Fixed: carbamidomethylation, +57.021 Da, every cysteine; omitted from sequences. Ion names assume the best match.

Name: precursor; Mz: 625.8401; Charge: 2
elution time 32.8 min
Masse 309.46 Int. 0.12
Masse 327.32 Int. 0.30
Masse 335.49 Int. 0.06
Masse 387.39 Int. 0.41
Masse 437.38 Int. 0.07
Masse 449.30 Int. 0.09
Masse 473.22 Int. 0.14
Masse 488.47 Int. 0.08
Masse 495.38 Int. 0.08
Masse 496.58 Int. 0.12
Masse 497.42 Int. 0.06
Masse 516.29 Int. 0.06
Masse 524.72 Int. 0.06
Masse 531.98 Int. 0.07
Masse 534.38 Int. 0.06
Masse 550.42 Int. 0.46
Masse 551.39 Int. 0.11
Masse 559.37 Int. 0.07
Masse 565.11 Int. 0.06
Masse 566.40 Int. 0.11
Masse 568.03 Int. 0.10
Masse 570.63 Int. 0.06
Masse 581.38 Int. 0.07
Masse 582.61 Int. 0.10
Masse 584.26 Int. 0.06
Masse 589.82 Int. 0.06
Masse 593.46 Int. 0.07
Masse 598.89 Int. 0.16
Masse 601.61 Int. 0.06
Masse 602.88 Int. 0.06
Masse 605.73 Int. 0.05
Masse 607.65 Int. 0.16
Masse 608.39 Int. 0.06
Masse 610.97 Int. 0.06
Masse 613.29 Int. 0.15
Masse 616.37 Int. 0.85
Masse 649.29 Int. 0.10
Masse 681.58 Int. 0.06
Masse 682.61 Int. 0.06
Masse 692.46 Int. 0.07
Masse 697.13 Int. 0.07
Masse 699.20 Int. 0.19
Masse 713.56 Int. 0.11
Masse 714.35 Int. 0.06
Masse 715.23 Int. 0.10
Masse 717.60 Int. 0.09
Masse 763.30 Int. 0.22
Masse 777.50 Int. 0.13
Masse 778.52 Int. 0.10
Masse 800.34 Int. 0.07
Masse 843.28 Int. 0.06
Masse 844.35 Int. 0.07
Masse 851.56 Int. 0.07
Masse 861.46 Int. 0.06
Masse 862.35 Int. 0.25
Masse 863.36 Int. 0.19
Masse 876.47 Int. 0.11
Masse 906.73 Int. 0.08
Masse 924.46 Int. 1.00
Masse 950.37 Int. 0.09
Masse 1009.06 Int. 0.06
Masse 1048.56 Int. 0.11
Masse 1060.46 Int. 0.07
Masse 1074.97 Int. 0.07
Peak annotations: y6 = 559.37, y10 = 924.46, b3 = 327.32, b7 = 692.46, b8 = 763.30, b11 = 1060.46, p-18^2 = 616.37
Proposed sequence: NVLPPGNAPTVTA
Posterior probability: 0.90
Intensity explained: 31% | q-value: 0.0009 | Neutral mass: 1249.666 Da | Order not fixed by the main ion series: N1-L3, P4-N7, P9-V11, T12-A13

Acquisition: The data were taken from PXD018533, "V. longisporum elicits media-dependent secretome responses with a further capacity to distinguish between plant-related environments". The sample is from Verticillium longisporum. Experimental condition: strain: Vl43; material: culture supernatant (exoproteome); medium: simulated xylem medium; time: 4 days in test medium after 4 days pre-culture. Protein digestion was performed with trypsin. Fragmentation by CID; spectra measured on LTQ Orbitrap Velos. Fragment masses are of low resolution, good to about 0.5 m/z.